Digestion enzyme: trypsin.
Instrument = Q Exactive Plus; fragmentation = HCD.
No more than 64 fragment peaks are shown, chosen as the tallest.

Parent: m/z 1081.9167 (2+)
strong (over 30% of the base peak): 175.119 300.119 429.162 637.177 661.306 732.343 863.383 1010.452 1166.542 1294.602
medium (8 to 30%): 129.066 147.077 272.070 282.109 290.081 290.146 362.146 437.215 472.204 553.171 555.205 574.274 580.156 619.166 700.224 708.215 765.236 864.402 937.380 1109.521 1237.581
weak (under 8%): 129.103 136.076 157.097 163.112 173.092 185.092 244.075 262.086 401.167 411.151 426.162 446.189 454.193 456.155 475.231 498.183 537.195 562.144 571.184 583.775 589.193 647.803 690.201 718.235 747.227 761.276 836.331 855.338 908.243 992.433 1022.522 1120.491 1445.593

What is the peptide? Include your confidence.
EC(+57.02)PSDEC(+47.98)GAGVFMASHFDR
Match probability: 0.90
Lower-ranked matches: none

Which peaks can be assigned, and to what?
129.066	int. GA
129.103	int. GV-28
157.097	int. GV
175.119	y1
185.092	int. PS
262.086	a2
272.070	b2-18
282.109	int. PSD-18
290.081	b2
290.146	y2
300.119	int. PSD
429.162	int. PSDE
437.215	y3
456.155	b4-18
571.184	b5-18
574.274	y4
580.156	int. PSDEC(+47.98)
583.775	y10^2
589.193	b5
637.177	int. PSDEC(+47.98)G
647.803	y12^2
661.306	y5
700.224	b6-18
718.235	b6
732.343	y6
836.331	y15-18^2
863.383	y7
908.243	b8-18
937.380	y17^2
992.433	y8-18
1010.452	y8
1109.521	y9
1166.542	y10
1237.581	y11
1294.602	y12
1445.593	y13

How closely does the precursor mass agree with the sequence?
Theoretical m/z = 1081.9142, thus error = +2.3 ppm.